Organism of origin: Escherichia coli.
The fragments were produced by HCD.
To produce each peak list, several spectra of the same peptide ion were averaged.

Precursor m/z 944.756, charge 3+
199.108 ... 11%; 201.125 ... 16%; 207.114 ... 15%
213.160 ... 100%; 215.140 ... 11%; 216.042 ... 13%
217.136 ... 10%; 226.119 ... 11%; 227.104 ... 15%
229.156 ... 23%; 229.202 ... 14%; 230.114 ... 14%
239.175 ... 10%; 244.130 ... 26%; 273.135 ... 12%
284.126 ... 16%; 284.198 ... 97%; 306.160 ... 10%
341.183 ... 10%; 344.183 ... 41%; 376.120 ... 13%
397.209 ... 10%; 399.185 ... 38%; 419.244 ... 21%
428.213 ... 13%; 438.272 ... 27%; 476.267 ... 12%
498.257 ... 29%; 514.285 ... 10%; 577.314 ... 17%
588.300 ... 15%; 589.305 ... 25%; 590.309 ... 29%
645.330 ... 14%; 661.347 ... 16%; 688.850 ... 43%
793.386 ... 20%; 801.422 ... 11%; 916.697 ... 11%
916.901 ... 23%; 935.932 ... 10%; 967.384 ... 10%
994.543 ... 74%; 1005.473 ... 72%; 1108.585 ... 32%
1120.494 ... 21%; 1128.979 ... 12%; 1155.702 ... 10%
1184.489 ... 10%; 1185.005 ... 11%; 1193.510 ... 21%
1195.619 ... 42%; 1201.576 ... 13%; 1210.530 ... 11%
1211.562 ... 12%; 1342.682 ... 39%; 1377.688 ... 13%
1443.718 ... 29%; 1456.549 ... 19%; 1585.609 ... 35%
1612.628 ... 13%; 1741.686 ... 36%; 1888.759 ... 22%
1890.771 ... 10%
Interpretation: VIAYPTEAVFGVGC[+305.0682]DPDSETAVMR (0.99)
Molecular formula: C120H186N30O43S3
Calculated monoisotopic mass: 2831.2452 Da
Explained intensity: 39%
Cleavages seen: 12 of 23
Residues the ladder does not order: V1-I2, P5-V9, G11-V12, G13-C14, P16-D17, S18-E19, A21-V22, M23-R24
Ion assignments:
213.16  b2
284.20  b3
1005.47  y9
399.19  internal PTEA
1741.69  y14
1585.61  y12
498.26  internal PTEAV
1888.76  y15
1120.49  y10
1193.51  y20²⁺
793.39  y7
577.31  y5
645.33  internal PTEAVF
476.27  y4
1185.01  y20-NH3²⁺
306.16  y2
1184.49  y20-H2O²⁺